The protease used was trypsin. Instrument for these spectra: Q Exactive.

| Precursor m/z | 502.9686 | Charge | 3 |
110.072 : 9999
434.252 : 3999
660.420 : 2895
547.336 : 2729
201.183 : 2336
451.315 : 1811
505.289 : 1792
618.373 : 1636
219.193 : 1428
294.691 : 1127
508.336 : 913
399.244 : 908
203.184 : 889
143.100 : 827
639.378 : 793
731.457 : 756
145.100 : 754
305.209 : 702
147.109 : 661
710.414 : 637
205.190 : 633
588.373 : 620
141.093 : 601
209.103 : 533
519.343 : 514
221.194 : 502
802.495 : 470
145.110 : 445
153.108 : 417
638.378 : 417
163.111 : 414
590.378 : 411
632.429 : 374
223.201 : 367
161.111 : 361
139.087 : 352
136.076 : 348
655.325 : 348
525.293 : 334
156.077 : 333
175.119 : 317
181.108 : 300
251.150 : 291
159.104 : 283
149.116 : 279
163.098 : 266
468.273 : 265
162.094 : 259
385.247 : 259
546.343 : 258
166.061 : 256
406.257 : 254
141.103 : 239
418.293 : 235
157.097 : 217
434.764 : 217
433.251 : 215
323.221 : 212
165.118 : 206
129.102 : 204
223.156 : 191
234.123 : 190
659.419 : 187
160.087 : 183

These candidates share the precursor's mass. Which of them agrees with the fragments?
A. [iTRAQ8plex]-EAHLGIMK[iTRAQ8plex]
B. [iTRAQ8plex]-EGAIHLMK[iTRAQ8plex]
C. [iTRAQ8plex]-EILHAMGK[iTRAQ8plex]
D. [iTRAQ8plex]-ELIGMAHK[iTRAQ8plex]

Answer: C

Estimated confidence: 0.99
Peak annotations:
110.072 imm(H)
181.108 int(HA-CO)
209.103 int(HA)
223.156 int(LH-CO)
251.150 int(LH)
305.209 tag ion
399.244 b4++
406.257 a1+
434.252 b1+
434.764 b5++
451.315 y1+
508.336 y2+
519.343 a2+
547.336 b2+
632.429 a3+
639.378 y3+
660.420 b3+
710.414 y4+